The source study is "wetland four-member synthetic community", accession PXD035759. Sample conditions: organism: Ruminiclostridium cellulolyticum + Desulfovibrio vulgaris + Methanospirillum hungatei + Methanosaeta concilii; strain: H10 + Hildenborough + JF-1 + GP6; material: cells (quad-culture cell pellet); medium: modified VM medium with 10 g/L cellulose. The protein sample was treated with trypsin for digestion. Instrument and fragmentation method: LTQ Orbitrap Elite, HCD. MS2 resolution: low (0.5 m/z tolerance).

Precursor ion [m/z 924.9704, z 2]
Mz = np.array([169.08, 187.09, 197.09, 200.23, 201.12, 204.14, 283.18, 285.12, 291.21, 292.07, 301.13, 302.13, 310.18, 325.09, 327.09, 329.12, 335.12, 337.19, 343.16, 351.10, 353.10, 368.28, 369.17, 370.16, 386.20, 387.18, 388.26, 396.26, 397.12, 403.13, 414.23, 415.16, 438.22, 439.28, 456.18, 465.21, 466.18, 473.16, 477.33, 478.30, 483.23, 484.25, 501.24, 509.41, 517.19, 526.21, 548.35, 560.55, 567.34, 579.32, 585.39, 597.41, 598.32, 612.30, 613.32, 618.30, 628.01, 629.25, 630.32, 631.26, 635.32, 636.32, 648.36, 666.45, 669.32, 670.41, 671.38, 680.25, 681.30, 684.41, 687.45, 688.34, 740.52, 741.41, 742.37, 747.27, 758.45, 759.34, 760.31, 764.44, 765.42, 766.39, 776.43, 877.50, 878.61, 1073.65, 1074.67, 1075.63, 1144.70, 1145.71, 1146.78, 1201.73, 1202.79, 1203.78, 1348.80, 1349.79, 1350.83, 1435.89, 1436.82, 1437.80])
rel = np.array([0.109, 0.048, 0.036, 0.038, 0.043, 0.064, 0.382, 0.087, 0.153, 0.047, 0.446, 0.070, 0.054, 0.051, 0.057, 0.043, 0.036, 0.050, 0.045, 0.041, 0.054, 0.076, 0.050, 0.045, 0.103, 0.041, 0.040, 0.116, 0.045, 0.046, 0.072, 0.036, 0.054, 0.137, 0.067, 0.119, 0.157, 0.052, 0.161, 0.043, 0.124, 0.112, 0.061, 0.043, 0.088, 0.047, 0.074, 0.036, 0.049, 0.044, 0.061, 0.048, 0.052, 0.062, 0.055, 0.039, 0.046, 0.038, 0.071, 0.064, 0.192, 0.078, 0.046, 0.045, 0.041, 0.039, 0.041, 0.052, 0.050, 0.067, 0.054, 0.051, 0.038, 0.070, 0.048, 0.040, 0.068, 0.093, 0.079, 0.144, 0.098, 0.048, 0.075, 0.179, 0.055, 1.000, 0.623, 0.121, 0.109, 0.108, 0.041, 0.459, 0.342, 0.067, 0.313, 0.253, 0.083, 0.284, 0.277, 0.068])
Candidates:
- EGNLSFGAPVLESASVSGK - 99%
Molecular formula: C80H129N21O29 | Calculated mass: 1847.9265 Da | Intensity explained: 64% | Taxon: Ruminiclostridium cellulolyticum | Neutral mass: 1847.926 Da | Order not fixed by the main ion series: E1-G2, P9-V10, S15-V16, G18-K19
Marked peaks:
169.08 → b(2)-H2O
187.09 → b(2)
204.14 → y(2)
283.18 → b(3)-H2O
291.21 → y(3)
301.13 → b(3)
386.20 → a(4)
396.26 → b(4)-H2O
414.23 → b(4)
439.28 → y(9)++
477.33 → y(5)
478.30 → y(5) isotope
483.23 → b(5)-H2O
501.24 → b(5)
548.35 → y(6)
630.32 → b(6)-H2O
635.32 → y(7)
636.32 → y(7) isotope
648.36 → b(6)
687.45 → b(7)-H2O
758.45 → b(8)-H2O
759.34 → b(8)-NH3
764.44 → y(8)
776.43 → b(8)
877.50 → y(9)
878.61 → y(9) isotope
1073.65 → y(11)
1074.67 → y(11) isotope
1144.70 → y(12)
1201.73 → y(13)
1202.79 → y(13) isotope
1348.80 → y(14)
1349.79 → y(14) isotope
1435.89 → y(15)
1436.82 → y(15) isotope